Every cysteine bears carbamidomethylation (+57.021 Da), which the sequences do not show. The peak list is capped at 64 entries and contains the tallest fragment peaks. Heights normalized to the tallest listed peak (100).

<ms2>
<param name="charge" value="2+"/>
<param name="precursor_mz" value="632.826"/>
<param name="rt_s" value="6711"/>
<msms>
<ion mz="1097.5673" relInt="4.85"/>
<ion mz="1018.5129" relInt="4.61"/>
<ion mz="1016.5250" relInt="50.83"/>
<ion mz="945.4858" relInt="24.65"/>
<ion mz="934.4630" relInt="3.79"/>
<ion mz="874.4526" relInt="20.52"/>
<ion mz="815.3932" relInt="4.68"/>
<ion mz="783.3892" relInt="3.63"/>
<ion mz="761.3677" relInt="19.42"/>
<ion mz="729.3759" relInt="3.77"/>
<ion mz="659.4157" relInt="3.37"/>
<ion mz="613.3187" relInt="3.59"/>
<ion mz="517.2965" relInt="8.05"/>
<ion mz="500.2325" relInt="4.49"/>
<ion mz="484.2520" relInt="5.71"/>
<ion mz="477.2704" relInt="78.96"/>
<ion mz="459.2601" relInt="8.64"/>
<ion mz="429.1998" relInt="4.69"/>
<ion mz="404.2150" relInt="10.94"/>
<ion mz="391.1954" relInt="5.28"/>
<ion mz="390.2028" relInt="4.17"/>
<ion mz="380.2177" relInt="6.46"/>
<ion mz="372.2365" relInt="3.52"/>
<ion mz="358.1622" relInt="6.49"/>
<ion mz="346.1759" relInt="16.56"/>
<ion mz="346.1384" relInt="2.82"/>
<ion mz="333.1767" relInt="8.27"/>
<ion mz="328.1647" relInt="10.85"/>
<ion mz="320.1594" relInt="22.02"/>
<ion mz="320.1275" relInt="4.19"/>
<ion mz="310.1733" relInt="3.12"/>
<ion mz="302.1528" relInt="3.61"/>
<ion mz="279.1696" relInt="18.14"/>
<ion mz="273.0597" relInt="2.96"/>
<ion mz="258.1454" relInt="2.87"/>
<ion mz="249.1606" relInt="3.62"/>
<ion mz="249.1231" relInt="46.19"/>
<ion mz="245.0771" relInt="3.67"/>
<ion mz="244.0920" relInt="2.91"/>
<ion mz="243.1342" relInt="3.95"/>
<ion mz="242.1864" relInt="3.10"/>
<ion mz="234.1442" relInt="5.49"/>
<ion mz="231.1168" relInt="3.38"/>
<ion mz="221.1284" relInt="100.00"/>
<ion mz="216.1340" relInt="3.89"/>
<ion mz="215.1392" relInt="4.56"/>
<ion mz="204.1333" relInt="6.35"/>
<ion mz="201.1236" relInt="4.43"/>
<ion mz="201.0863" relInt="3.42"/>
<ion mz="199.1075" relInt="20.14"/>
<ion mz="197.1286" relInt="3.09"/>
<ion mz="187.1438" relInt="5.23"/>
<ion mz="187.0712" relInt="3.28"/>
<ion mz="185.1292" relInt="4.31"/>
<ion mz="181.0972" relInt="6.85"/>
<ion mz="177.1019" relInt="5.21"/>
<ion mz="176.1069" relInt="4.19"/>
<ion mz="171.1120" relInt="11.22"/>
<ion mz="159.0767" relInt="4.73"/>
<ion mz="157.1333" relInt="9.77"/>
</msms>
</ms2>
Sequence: TFAAIEDIAEGK
Conf.: 99%
Chemical formula: C56H89N13O20
Explained intensity: 57%
Bonds covered: 8 of 11
From protein: DNA-directed RNA polymerase subunit omega (rpoZ, O66570)
Protein's organism: Aquifex aeolicus
Measured neutral mass: 1263.637 Da
Identified fragments:
ion	m/z
y2	204.13
y3	333.18
y4	404.22
y5	517.30
y7	761.37
y8	874.45
y9	945.49
y10	1016.53
b2	249.12
b3	320.16
b4	391.20
b2-H2O	231.12
b3-H2O	302.15
a2	221.13
int. AI-CO	157.13
int. EG-CO	159.08
int. AI	185.13
int. EG	187.07
int. AE	201.09
int. IE-CO	215.14
int. IE	243.13
int. ED	245.08
int. IED	358.16
int. AIED	429.20

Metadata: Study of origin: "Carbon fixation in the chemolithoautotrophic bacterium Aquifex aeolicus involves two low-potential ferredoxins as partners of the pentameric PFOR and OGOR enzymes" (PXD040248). Derived from Aquifex aeolicus. Sample details: strain: VF5; material: cells; medium: SME mineral medium with H2/CO2 and thiosulfate; time: late exponential phase; extract: soluble fraction. The peptides come from proteins digested with trypsin. The measurements used Q Exactive as the mass spectrometer and HCD for fragmentation.